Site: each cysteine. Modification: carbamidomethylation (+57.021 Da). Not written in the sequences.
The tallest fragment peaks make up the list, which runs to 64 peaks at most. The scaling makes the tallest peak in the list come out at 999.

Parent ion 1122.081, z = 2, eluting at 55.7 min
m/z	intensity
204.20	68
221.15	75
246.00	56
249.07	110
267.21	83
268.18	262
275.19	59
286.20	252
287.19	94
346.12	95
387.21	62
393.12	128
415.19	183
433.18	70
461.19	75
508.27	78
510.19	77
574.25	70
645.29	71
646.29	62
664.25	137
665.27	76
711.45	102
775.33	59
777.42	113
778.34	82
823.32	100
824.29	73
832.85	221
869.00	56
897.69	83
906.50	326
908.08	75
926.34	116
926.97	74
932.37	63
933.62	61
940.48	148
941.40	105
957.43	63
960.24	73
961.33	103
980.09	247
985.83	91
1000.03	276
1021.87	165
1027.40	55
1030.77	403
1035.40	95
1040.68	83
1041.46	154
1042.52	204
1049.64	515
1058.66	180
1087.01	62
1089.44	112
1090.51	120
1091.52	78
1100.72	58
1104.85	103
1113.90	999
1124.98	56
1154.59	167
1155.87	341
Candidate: ALTFFNEHELTYLRDFVK
Est. probability: 0.99
PTMs: none
Share of listed intensity explained: 39%
Backbone bonds with an ion: 13 of 17
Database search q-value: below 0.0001
Protein match: Glucose-6-phosphate isomerase (pgi, P80860)
Stretches of unproven order: A1-T3, H8-E9, V17-K18
Peak labels:
| m/z | ion |
|---|---|
| 246.00 | y2+ |
| 268.18 | b3-H2O+ |
| 286.20 | b3+ |
| 393.12 | y3+ |
| 415.19 | b4-H2O+ |
| 433.18 | b4+ |
| 508.27 | y4+ |
| 664.25 | y5+ |
| 665.27 | y5+ isotope |
| 775.33 | y12++ |
| 777.42 | y6+ |
| 823.32 | b7+ |
| 832.85 | y13++ |
| 932.37 | a8+ |
| 940.48 | y7+ |
| 941.40 | y7+ isotope |
| 1041.46 | y8+ |
| 1089.44 | b9+ |
| 1113.90 | precursor-NH3++ |
| 1154.59 | y9+ |

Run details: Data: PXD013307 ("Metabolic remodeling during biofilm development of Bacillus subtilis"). Derived from Bacillus subtilis subsp. subtilis NCIB 3610 = ATCC 6051 = DSM 10. Recorded for this sample: strain: NCIB 3610; material: pellicle biofilm cells; time: 28 h. Proteins were subjected to digestion with trypsin. The experiment used HCD for fragmentation. Expect fragment mass errors of up to 0.5 m/z.